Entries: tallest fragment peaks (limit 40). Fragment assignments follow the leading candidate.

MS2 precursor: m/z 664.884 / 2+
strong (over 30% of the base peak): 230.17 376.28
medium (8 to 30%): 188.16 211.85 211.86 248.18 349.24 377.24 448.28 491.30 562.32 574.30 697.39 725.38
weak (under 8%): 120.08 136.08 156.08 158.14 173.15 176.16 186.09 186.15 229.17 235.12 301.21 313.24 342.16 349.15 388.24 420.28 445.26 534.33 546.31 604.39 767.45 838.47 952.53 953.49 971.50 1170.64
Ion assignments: 120.08 [immonium F]; 136.08 [immonium Y]; 186.09 [int(AN)]; 230.17 [intact tag]; 349.15 [int(ANY)]; 349.24 [a1]; 376.28 [y1]; 377.24 [b1]; 420.28 [a2]; 448.28 [b2]; 491.30 [y2]; 534.33 [a3]; 562.32 [b3]; 604.39 [y3]; 697.39 [a4]; 725.38 [b4]; 767.45 [y4]; 838.47 [b5]; 952.53 [y6]; 953.49 [b6]
Call: (tmt)-FANYIDK(tmt), probability 0.99
Calculated mass: 1327.7542 Da
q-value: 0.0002
From protein: Vimentin (Vim, P20152)
Location: 114-120
Taxon: Mus musculus
Measured neutral mass: 1327.753 Da
Order not fixed by the main ion series: none

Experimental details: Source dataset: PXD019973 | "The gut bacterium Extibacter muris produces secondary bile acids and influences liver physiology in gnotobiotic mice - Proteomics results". The sample was sourced from Mus musculus. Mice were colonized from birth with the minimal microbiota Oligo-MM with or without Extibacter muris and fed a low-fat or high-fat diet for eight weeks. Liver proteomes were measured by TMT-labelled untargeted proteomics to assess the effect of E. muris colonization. Proteins were proteolysed with trypsin. For these measurements the instrument was Q Exactive HF.